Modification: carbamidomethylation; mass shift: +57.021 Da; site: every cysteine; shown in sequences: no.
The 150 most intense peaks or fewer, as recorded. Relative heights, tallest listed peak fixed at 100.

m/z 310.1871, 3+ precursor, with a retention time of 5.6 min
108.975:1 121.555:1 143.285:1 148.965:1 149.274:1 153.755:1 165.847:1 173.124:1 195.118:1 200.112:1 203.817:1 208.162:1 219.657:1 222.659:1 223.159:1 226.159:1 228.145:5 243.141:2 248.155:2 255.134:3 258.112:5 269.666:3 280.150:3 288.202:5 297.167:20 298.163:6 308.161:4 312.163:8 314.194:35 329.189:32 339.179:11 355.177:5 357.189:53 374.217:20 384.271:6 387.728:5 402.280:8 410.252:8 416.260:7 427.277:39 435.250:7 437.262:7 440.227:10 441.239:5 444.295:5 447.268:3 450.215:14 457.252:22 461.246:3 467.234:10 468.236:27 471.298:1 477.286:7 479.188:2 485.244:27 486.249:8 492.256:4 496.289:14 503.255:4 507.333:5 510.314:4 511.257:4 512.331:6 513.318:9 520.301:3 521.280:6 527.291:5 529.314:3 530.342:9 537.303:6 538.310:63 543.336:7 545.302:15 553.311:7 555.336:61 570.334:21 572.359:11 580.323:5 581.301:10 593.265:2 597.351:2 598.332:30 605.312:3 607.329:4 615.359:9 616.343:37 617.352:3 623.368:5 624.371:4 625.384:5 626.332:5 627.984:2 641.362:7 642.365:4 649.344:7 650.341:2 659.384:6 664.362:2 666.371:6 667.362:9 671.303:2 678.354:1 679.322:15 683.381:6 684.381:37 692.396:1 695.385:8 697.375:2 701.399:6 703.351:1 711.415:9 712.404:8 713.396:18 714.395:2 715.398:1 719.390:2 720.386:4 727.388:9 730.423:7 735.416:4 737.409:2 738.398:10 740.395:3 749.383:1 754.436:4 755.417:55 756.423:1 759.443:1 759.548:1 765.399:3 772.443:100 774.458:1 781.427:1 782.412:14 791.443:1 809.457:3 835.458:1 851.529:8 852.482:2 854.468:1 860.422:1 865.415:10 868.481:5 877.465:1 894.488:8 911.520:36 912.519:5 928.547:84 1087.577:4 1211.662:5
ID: RAEQLRR
Certainty: 99%
Calculated mass: 927.5362 Da
Precursor mass error: +3.5 ppm
Intensity explained: 48%
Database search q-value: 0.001
Source protein: Protein phosphatase 1 regulatory subunit 12B (Ppp1r12b, Q8BG95)
Organism: Mus musculus
Stretches of unproven order: none
Marked peaks: 444.30 -> y3; 222.66 -> y3^2; 572.36 -> y4; 701.40 -> y5; 772.44 -> y6; 228.15 -> b2; 357.19 -> b3; 485.24 -> b4; 598.33 -> b5; 754.44 -> b6; 314.19 -> y2-NH3; 427.28 -> y3-NH3; 555.34 -> y4-NH3; 683.38 -> y5-H2O; 684.38 -> y5-NH3; 755.42 -> y6-NH3; 339.18 -> b3-H2O; 467.23 -> b4-H2O; 580.32 -> b5-H2O; 581.30 -> b5-NH3; 737.41 -> b6-NH3; 329.19 -> a3; 457.25 -> a4; 570.33 -> a5; 928.55 -> parent; 527.29 -> EQLR internal; 486.25 -> b4 isotope; 756.42 -> y6-NH3 isotope

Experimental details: Source organism: Mus musculus. Experimental condition: extract: BONCAT-labelled protein enrichment (DBCO beads). Peptides were generated by digestion with trypsin. MS instrument: timsTOF Pro.